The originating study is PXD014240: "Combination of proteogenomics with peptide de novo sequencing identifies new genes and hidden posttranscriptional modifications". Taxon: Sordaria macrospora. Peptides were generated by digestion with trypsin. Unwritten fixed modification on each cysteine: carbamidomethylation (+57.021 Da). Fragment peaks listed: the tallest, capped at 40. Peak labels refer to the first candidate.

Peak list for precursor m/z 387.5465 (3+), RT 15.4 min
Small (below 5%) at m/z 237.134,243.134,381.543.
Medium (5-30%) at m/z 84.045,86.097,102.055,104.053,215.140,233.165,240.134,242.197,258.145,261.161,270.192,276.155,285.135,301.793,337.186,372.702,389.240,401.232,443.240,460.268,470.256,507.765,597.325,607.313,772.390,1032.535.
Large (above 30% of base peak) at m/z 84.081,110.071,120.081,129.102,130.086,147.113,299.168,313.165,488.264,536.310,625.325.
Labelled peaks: 147.113: y1, 276.155: y2, 389.240: y3, 536.310: y4, 337.186: y5^2, 270.192: b2, 401.232: b3, 488.264: b4, 625.325: b5, 313.165: b5^2, 772.390: b6, 443.240: b7^2, 507.765: b8^2, 129.102: y1-H2O, 130.086: y1-NH3, 258.145: y2-H2O, 470.256: b4-H2O, 607.313: b5-H2O, 242.197: a2, 460.268: a4, 597.325: a5, 381.543: prec-H2O^3, 215.140: LE-CO internal, 233.165: FL-CO internal, 243.134: LE internal, 261.161: FL internal, 285.135: HF internal, 84.045: Imm-E-H2O, 84.081: Imm-K-NH3, 86.097: Imm-L/I, 102.055: Imm-E, 104.053: Imm-M, 110.071: Imm-H, 120.081: Imm-F
Best candidate: RIMSHFLEK, near certain, 99%
Modified residues: none | Precursor mass error: +0.4 ppm | Matched intensity: 91% | Bond coverage: 7 of 8 | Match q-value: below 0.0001 | From protein: 5-oxoprolinase (SMACR_03136, A0A8S8ZXX1) | Species: Sordaria macrospora